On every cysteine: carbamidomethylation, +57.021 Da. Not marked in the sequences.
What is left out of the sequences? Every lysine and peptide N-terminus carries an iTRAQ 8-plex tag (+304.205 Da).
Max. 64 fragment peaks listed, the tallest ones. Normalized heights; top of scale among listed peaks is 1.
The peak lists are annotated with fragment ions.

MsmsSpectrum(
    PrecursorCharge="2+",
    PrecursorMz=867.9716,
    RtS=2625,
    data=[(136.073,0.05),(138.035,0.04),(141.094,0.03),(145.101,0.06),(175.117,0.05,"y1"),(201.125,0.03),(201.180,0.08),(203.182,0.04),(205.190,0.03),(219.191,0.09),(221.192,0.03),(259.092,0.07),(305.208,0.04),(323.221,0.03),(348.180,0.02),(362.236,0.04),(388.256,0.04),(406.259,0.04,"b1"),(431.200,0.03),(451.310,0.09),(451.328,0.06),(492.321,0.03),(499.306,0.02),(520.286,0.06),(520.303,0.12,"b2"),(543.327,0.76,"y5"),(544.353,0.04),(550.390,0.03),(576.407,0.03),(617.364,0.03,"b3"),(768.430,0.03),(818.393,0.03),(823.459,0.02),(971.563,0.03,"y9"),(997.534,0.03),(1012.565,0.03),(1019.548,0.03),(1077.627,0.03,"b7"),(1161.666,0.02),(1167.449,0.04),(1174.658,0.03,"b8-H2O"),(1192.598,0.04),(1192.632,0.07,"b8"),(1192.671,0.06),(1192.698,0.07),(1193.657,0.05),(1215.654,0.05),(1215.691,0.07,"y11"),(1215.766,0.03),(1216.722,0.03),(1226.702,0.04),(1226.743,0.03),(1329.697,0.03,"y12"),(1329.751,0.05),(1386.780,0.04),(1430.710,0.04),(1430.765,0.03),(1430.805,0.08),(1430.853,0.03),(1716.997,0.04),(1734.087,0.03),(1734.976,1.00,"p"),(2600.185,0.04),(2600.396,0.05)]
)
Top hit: TNPFSLLDPTIGR 0.99
Modifications: only the fixed ones; Chemical formula: C71[13C]7H127N20[15N]O23; Precursor error: -19.1 ppm; Explained intensity: 51%; Cleavages seen: 7 of 12; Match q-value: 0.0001; Precursor neutral mass: 1733.929 Da

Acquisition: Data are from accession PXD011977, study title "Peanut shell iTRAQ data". Source species: Arachis hypogaea. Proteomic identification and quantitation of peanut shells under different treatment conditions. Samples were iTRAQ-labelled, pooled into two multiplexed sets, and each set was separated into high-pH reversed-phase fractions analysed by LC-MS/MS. Experimental condition: run type: fraction series; material: shell; extract: high-pH reversed-phase peptide fraction; itraq channels: mixed treatment conditions. The sample was digested using trypsin. Acquisition was done on TripleTOF 5600.